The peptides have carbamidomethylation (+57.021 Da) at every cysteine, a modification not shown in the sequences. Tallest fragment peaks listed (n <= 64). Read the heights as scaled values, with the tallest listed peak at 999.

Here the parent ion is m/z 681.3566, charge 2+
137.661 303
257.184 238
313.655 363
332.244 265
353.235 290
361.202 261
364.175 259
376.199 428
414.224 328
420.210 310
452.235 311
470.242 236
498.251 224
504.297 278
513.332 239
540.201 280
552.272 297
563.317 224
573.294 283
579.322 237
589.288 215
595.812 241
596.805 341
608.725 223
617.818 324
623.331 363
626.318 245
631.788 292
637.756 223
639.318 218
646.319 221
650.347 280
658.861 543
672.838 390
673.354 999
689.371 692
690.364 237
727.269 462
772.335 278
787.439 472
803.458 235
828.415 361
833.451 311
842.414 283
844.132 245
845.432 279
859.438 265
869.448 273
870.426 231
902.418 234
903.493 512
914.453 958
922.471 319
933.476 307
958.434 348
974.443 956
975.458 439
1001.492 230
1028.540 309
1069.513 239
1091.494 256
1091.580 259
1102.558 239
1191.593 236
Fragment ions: none
Best match: unassigned
Precursor neutral mass: 1360.699 Da

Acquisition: Source organism: Mus musculus. Sample details: method: nanoLC-MS/MS, timsTOF Pro. The protease used was trypsin.